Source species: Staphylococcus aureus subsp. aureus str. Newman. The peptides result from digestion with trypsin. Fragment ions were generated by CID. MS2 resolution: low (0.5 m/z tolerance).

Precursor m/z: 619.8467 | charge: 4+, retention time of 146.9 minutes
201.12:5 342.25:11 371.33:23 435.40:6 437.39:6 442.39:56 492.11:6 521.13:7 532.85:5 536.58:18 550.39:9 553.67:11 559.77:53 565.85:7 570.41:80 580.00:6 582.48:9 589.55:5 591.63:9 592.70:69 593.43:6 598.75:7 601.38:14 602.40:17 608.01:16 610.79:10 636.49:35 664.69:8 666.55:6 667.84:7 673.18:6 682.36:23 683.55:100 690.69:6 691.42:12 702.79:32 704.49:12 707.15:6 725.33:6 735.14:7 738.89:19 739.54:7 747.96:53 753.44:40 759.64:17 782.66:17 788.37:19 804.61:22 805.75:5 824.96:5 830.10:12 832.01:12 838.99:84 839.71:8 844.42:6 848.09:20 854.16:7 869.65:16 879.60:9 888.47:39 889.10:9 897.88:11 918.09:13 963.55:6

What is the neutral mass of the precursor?
2475.358 Da = 4 × (m/z − 1.00728).

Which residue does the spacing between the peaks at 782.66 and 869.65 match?
Difference 86.99, in line with serine (S) (residue mass 87.03).

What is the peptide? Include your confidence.
#1 TVGSLPSHDGLVSMLLSVLQAPVR: very strong

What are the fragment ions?
683.55 y6; 570.41 y5; 442.39 y4; 747.96 b15 2+; 371.33 y3; 804.61 b16 2+; 848.09 b17 2+; 782.66 y7; 759.64 y22 3+; 869.65 y8; 918.09 y17 2+; 691.42 b14 2+; 897.88 b18 2+; 582.48 b12 2+; 435.40 y8 2+; 666.55 y6-NH3; 707.15 y13 2+; 532.85 b11 2+; 201.12 b2